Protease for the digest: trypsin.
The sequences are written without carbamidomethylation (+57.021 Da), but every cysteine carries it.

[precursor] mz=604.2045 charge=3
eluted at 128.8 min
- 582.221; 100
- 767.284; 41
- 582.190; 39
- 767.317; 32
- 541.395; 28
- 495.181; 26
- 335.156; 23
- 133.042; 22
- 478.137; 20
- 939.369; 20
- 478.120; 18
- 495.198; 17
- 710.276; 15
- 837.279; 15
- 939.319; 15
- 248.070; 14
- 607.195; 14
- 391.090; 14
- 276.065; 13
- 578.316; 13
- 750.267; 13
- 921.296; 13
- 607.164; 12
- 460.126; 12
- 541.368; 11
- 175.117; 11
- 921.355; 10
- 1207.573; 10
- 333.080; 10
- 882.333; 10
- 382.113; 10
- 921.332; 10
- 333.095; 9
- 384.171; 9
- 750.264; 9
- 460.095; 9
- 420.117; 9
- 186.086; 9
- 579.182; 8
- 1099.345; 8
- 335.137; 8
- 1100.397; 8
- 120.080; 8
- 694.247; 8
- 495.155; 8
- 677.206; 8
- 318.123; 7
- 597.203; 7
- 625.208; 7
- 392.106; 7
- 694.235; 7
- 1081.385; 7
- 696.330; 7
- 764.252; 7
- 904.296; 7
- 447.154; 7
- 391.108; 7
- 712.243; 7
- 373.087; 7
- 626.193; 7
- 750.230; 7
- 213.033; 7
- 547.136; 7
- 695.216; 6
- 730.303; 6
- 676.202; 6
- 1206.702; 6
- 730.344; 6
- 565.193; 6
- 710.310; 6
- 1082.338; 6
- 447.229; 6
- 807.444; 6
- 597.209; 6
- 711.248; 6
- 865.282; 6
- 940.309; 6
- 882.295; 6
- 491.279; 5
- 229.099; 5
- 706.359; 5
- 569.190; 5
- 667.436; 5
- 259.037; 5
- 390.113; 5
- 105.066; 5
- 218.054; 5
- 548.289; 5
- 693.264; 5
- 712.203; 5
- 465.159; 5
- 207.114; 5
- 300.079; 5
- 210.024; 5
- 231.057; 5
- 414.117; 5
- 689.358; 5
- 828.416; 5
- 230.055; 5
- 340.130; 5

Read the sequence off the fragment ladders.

The precursor is at m/z 604.2045, its charge is 3+, and its neutral mass is 1809.592 Da.

Reading the y ions from the C-terminus, with water plus a proton (19.018) as the start:
y1 175.117: +156.099 = R
y2 335.156: +160.039 = C(+57.02)
y3 495.181: +160.025 = C(+57.02)
y4 582.221: +87.040 = S
y5 710.276: +128.055 = Q
y6 767.284: +57.008 = G
y8 939.319: +172.035 = maybe D + G; order not shown
y9 1099.345: +160.026 = C(+57.02)
Going from the last y ion to the whole peptide (MH+): 711.25 = a gap of unknown composition

The b ladder begins at 1.007 (a proton) and is read from the N-terminus:
b2 276.065: +275.058 = maybe C(+57.02) + D; order not shown
b3 391.090: +115.025 = D
b4 478.120: +87.030 = S
b5 625.208: +147.088 = F
b6 712.243: +87.035 = S

Together the steps give <275.058>DSFSC<172.035>GQSCCR, with each open stretch written as its mass.

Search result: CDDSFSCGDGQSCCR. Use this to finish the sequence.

275.058: C(cam)D, 275.058 by calculation
172.035: GD, 172.048 by calculation
Calculated mass 1809.581 Da; observed 1809.592 Da.

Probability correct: 99%
Peak labels:
- 582.221: y4
- 767.284: y6
- 495.181: y3
- 335.156: y2
- 133.042: a1
- 478.137: y3-17
- 478.120: b4
- 710.276: y5
- 939.319: y8
- 248.070: a2
- 607.195: b5-18
- 391.090: b3
- 276.065: b2
- 750.267: y6-17
- 460.126: b4-18
- 175.117: y1
- 882.333: y7
- 921.332: y8-18
- 420.117: SCGD internal
- 186.086: GQ internal
- 1099.345: y9
- 120.080: F immonium
- 318.123: y2-17
- 597.203: a5
- 625.208: b5
- 694.235: b6-18
- 1081.385: y9-18
- 712.243: b6
- 373.087: b3-18
- 565.193: y4-17
- 1082.338: y9-17
- 865.282: y7-17
- 940.309: y8 M+1
- 390.113: CGDG internal
- 693.264: y5-17
- 465.159: DDSF internal